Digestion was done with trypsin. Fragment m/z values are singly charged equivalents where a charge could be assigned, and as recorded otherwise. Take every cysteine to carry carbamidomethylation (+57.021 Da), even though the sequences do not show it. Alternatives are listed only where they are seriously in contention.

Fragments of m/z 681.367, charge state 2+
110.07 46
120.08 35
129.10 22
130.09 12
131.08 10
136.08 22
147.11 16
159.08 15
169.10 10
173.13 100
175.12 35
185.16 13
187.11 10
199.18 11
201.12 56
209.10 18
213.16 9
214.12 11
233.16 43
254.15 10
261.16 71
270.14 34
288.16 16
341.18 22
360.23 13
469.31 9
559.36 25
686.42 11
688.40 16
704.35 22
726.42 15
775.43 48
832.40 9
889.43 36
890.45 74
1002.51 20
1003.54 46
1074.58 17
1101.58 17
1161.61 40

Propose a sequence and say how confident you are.
IFVLGQGGFNGPR
Match probability: 99%
Competing matches: none in contention

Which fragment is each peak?
120.08: imm(F); 175.12: y(1); 233.16: a(2); 261.16: b(2); 360.23: b(3); 704.35: y(7); 832.40: y(8); 889.43: y(9); 1002.51: y(10); 1101.58: y(11)

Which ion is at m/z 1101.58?
m/z 1101.58 corresponds to y(11), i.e. the last 11 residues (VLGQGGFNGPR), charge 1+.

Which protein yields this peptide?
Peroxisomal multifunctional enzyme type 2 (LOC118265656, A0A9R0CZG3, Spodoptera frugiperda), residues 444 to 456 (other genes whose proteins hold it: 1).

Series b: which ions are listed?
b2 and b3.

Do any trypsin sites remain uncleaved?
None were missed.